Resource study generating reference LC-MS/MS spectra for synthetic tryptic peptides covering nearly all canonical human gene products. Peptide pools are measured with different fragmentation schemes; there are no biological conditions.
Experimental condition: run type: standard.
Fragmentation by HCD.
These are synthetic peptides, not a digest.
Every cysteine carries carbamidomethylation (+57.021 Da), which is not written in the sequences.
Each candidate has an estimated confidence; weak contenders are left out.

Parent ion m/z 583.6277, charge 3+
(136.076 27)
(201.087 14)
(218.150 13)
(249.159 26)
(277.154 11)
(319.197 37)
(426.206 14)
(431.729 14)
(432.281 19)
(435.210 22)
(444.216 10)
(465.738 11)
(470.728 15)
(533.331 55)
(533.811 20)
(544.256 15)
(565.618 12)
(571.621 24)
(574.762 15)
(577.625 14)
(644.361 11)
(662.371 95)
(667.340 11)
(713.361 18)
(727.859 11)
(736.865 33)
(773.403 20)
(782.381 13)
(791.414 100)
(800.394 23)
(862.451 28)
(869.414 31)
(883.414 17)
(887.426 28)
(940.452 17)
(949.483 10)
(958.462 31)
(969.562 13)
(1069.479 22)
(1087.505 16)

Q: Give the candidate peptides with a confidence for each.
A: YILHDASSAEETITAK
Estimated probability: 99%

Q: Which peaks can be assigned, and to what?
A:
- 218.150: y2
- 319.197: y3
- 432.281: y4
- 533.331: y5
- 662.371: y6
- 791.414: y7
- 862.451: y8
- 431.729: y8++
- 949.483: y9
- 736.865: y14++
- 277.154: b2
- 713.361: b6
- 800.394: b7
- 887.426: b8
- 444.216: b8++
- 958.462: b9
- 1087.505: b10
- 544.256: b10++
- 644.361: y6-H2O
- 773.403: y7-H2O
- 727.859: y14-H2O++
- 782.381: b7-H2O
- 869.414: b8-H2O
- 435.210: b8-H2O++
- 940.452: b9-H2O
- 470.728: b9-H2O++
- 249.159: a2
- 577.625: prec-H2O+++
- 201.087: int AE
- 136.076: imm. Y

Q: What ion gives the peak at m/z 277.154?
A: m/z 277.154 is assigned as b2, that is, the first 2 residues (YI), charge 1+.

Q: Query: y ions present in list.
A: y2, y3, y4, y5, y6, y7, y8, y9 and y14.

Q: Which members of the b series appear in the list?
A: b2, b6, b7, b8, b9 and b10.